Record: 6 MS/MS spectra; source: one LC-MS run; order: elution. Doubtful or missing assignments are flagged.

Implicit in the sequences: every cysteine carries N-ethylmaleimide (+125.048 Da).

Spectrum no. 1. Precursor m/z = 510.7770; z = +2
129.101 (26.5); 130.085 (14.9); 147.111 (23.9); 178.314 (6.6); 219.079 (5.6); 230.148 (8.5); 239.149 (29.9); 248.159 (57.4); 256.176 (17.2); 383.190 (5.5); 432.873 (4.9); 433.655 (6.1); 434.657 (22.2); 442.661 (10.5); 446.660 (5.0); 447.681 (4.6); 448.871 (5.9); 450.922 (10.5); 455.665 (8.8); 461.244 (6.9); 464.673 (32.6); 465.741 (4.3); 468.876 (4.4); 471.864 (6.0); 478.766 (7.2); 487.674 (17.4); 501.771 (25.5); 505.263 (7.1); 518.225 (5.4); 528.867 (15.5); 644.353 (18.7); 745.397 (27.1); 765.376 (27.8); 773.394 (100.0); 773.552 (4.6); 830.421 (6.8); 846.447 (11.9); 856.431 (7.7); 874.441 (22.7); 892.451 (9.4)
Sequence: VRPYAGETK (highly likely)
Calculated mass: 1019.5400 Da
Mass error: -0.5 ppm
Bond coverage: 6 of 8
Precursor neutral mass: 1019.539 Da
Peak annotations:
* 147.111 = y1+
* 248.159 = y2+
* 505.263 = y5+
* 765.376 = y7+
* 383.190 = y7++
* 461.244 = y8++
* 256.176 = b2+
* 644.353 = b6+
* 773.394 = b7+
* 874.441 = b8+
* 129.101 = y1-H2O+
* 130.085 = y1-NH3+
* 230.148 = y2-H2O+
* 239.149 = b2-NH3+
* 856.431 = b8-H2O+
* 745.397 = a7+
* 846.447 = a8+
* 501.771 = parent-H2O++
* 518.225 = PYAGE internal

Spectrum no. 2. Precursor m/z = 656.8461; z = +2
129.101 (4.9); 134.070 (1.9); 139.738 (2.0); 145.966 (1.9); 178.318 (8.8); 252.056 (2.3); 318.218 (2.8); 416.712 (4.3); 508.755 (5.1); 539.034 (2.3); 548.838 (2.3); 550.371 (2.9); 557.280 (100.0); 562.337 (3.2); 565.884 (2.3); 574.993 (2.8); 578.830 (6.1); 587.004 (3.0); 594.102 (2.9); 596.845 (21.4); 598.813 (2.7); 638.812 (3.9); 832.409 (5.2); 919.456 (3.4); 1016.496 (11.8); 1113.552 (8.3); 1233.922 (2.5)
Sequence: AKPPSPSTSTSPR (highly likely)
Calculated mass: 1311.6783 Da
Mass error: -0.5 ppm
Bond coverage: 4 of 12
Protein match: Uncharacterized protein (FGENESH: predicted gene_1.606, A0A0K3C8C4)
Precursor neutral mass: 1311.678 Da
Peak annotations:
* 832.409 = y8+
* 416.712 = y8++
* 919.456 = y9+
* 1016.496 = y10+
* 508.755 = y10++
* 1113.552 = y11+
* 557.280 = y11++

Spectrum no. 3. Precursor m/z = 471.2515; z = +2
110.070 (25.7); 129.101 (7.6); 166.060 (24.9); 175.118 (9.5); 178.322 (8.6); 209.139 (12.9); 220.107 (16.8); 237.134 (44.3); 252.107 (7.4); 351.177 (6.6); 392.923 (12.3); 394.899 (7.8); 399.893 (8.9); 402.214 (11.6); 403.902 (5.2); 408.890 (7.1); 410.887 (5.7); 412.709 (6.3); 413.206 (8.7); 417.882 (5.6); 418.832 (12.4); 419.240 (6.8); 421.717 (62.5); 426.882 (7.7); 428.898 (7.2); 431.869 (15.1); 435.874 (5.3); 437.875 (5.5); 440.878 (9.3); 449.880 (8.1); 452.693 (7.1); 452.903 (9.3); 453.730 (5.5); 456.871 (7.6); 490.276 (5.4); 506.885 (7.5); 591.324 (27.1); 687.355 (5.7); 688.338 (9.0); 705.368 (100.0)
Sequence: VHNTAPFR (highly likely)
Calculated mass: 940.4879 Da
Mass error: +0.6 ppm
Bond coverage: 6 of 7
Precursor neutral mass: 940.488 Da
Peak annotations:
* 175.118 = y1+
* 419.240 = y3+
* 490.276 = y4+
* 591.324 = y5+
* 705.368 = y6+
* 421.717 = y7++
* 237.134 = b2+
* 351.177 = b3+
* 402.214 = y3-NH3+
* 687.355 = y6-H2O+
* 688.338 = y6-NH3+
* 412.709 = y7-H2O++
* 413.206 = y7-NH3++
* 209.139 = a2+
* 252.107 = HN internal
* 110.070 = immonium H

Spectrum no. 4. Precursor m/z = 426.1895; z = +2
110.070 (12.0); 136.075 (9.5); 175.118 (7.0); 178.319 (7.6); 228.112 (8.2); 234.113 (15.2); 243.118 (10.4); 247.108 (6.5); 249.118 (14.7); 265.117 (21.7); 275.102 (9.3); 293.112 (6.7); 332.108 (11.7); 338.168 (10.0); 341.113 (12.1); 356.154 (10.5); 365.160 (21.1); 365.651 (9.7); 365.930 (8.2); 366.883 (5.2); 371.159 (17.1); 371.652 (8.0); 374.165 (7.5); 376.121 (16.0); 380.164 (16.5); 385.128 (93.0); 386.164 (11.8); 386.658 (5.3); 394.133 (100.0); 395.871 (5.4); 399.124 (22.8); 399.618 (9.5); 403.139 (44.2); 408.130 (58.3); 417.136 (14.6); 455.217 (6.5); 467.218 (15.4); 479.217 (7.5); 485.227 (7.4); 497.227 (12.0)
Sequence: no reliable match
Precursor neutral mass: 850.364 Da

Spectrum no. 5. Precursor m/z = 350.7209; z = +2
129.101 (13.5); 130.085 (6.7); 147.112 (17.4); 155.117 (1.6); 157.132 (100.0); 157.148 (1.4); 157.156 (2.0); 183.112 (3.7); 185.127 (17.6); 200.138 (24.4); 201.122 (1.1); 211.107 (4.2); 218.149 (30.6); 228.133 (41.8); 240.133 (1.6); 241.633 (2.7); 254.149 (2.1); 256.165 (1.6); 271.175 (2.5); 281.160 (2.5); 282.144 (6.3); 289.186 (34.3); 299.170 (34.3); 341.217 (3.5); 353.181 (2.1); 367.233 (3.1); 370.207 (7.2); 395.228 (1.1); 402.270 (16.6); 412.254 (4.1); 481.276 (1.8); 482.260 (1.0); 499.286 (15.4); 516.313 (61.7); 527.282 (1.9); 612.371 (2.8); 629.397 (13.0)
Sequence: ALNLAAK (highly likely)
Calculated mass: 699.4279 Da
Mass error: -1.0 ppm
Bond coverage: 6 of 6
Precursor neutral mass: 699.427 Da
Peak annotations:
* 147.112 = y1+
* 218.149 = y2+
* 289.186 = y3+
* 402.270 = y4+
* 516.313 = y5+
* 629.397 = y6+
* 185.127 = b2+
* 299.170 = b3+
* 412.254 = b4+
* 129.101 = y1-H2O+
* 130.085 = y1-NH3+
* 200.138 = y2-H2O+
* 201.122 = y2-NH3+
* 499.286 = y5-NH3+
* 612.371 = y6-NH3+
* 281.160 = b3-H2O+
* 282.144 = b3-NH3+
* 395.228 = b4-NH3+
* 157.132 = a2+
* 271.175 = a3+
* 228.133 = LN internal
* 256.165 = LAA internal
* 341.217 = LNL internal
* 370.207 = NLAA internal

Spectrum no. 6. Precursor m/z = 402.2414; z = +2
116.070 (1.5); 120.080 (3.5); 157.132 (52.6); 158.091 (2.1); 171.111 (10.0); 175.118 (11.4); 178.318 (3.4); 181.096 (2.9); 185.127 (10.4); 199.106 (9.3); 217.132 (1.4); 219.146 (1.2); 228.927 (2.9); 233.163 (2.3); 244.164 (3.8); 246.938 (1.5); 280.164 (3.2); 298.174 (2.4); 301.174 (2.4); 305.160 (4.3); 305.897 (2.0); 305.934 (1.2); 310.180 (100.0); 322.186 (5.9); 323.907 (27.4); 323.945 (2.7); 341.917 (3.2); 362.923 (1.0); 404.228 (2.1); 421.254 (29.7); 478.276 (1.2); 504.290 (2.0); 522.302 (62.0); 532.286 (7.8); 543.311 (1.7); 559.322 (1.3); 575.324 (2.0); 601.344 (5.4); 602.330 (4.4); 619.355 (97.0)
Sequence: ALPTVFR (highly likely)
Calculated mass: 802.4701 Da
Mass error: -2.3 ppm
Bond coverage: 5 of 6
Precursor neutral mass: 802.468 Da
Peak annotations:
* 175.118 = y1+
* 322.186 = y2+
* 421.254 = y3+
* 522.302 = y4+
* 619.355 = y5+
* 310.180 = y5++
* 185.127 = b2+
* 158.091 = y1-NH3+
* 305.160 = y2-NH3+
* 404.228 = y3-NH3+
* 504.290 = y4-H2O+
* 601.344 = y5-H2O+
* 602.330 = y5-NH3+
* 301.174 = y5-H2O++
* 157.132 = a2+
* 171.111 = PT-CO internal
* 181.096 = PT-H2O internal
* 199.106 = PT internal
* 280.164 = PTV-H2O internal
* 298.174 = PTV internal
* 120.080 = immonium F

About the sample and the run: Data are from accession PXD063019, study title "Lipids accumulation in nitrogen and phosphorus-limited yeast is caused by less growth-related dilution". The study's record names Yarrowia lipolytica and Rhodotorula toruloides. Sample conditions: strain: IFO0880; material: cells; method: label-free data-dependent acquisition, Orbitrap Fusion Lumos. The protein sample was treated with trypsin for digestion. Fragmentation was carried out by HCD.